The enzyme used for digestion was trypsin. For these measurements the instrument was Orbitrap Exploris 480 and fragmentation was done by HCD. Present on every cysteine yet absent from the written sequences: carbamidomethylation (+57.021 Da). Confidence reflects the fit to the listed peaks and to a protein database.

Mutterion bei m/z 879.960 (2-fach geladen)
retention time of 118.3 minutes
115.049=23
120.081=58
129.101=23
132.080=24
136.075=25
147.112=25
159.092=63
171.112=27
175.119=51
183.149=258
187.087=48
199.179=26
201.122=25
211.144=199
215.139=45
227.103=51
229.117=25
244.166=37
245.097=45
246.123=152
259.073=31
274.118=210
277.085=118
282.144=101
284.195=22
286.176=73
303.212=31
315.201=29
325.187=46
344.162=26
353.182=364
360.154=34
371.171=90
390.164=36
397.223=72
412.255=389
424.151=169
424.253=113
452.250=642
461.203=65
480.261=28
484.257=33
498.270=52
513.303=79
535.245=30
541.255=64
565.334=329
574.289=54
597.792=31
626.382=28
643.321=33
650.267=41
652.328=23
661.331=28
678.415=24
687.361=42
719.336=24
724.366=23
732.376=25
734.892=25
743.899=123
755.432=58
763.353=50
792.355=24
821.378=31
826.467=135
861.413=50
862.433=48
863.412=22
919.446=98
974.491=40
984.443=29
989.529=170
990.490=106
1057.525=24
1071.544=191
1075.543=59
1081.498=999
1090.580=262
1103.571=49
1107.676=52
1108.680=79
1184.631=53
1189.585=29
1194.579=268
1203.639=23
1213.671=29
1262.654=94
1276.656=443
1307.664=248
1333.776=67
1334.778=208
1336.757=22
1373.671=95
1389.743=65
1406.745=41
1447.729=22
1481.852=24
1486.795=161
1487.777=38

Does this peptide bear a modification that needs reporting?
Yes, it bears cyclisation to pyroglutamate on the N-terminus.

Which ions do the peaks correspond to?
imm(Y): 136.075
y1: 175.119
b3: 282.144
int(AVL): 284.195
y2: 303.212
a4: 325.187
b4: 353.182
int(YME): 424.151
a5: 424.253
b5: 452.250
y8^2+: 541.255
b6: 565.334
y9^2+: 597.792
b7: 678.415
y6: 821.378
y7: 984.443
y8: 1081.498
y9: 1194.579
y10: 1307.664
y11: 1406.745

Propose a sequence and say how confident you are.
[Gln->pyro-Glu]-QAVAVLLPYMEEEKR
Match probability: 0.99

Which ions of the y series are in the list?
y1, y2, y6, y7, y8, y9, y10 and y11.

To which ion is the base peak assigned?
Ion: y8. m/z: 1081.498. Corresponds to the last 8 residues (PYMEEEKR), charge 1+.

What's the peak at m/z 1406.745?
You are looking at y11 at m/z 1406.745, which corresponds to the last 11 residues (VLLPYMEEEKR), charge 1+.